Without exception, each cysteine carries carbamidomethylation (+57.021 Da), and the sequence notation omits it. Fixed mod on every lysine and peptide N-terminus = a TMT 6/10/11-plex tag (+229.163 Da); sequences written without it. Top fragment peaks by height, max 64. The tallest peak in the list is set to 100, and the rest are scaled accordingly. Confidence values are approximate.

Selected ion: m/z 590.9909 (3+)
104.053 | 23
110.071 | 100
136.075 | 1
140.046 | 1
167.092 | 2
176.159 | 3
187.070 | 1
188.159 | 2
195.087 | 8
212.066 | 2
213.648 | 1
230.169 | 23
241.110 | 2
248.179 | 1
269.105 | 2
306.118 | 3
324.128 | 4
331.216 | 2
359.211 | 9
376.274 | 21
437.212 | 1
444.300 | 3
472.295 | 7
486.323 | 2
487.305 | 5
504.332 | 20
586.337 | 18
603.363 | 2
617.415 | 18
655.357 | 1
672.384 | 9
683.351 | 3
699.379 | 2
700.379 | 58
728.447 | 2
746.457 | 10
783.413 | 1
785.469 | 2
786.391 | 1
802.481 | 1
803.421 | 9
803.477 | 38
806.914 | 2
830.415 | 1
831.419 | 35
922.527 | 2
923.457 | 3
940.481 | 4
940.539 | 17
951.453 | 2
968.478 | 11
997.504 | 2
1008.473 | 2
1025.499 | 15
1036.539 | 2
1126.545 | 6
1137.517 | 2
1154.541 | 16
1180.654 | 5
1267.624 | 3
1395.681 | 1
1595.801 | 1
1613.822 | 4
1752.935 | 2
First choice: EINNMHGELQK
Certainty: 99%
Runners-up: -
Chemical formula: C70[13C]8H129N19[15N]2O23S; Mass error: +0.5 ppm; Bonds covered: 10 of 10; Observed mass: 1769.951 Da
Interpreted peaks:
376.274: y1
504.332: y2
617.415: y3
746.457: y4
803.477: y5
940.539: y6
359.211: b1
472.295: b2
586.337: b3
700.379: b4
831.419: b5
968.478: b6
1025.499: b7
1154.541: b8
1267.624: b9
1395.681: b10
486.323: y2-H2O
487.305: y2-NH3
728.447: y4-H2O
785.469: y5-H2O
922.527: y6-H2O
683.351: b4-NH3
951.453: b6-NH3
1008.473: b7-NH3
1137.517: b8-NH3
331.216: a1
444.300: a2
672.384: a4
803.421: a5
940.481: a6
997.504: a7
1126.545: a8
167.092: internal HG-CO
187.070: internal GE
195.087: internal HG
241.110: internal MH-CO
269.105: internal MH
306.118: internal HGE-H2O
324.128: internal HGE
437.212: internal HGEL
104.053: imm(M)
110.071: imm(H)
230.169: tag ion

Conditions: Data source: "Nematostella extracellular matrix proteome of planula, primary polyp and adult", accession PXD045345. Derived from Nematostella vectensis. Sample details: material: decellularized mesoglea (extracellular matrix). The proteins had been digested by trypsin. Instrument | Q Exactive.